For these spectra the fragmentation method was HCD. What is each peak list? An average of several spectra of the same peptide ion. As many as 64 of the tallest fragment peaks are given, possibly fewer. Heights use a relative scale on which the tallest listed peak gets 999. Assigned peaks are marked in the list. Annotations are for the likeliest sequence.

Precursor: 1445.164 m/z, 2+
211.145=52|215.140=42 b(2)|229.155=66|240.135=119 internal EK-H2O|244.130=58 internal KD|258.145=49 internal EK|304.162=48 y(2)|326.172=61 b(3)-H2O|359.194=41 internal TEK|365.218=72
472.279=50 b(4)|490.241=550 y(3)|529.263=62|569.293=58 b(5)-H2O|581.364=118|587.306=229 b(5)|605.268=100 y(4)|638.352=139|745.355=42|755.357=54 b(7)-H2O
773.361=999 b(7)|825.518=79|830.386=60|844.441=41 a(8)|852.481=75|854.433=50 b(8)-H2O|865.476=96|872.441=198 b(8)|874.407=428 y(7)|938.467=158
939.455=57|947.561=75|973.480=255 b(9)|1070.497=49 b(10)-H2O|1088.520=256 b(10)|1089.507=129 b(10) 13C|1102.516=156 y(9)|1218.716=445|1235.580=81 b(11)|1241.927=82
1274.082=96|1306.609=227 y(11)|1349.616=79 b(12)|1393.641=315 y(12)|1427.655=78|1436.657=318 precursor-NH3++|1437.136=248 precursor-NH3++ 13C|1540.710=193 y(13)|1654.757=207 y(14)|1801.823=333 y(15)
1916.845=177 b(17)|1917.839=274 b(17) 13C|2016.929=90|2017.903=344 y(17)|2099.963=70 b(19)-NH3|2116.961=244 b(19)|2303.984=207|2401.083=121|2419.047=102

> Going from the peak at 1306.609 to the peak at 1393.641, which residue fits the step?
The spacing of 87.032 matches serine (S), whose residue mass is 87.032.

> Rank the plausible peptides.
LTEKDGEVTDFNFSGFEVTPADWER - 99%

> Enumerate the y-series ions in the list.
y2, y3, y4, y7, y9, y11, y12, y13, y14, y15 and y17.

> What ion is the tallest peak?
m/z 773.361 represents b(7), namely the first 7 residues (LTEKDGE), charge 1+.

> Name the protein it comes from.
1-phosphofructokinase (fruK, P0AEW9), residues 96 to 120.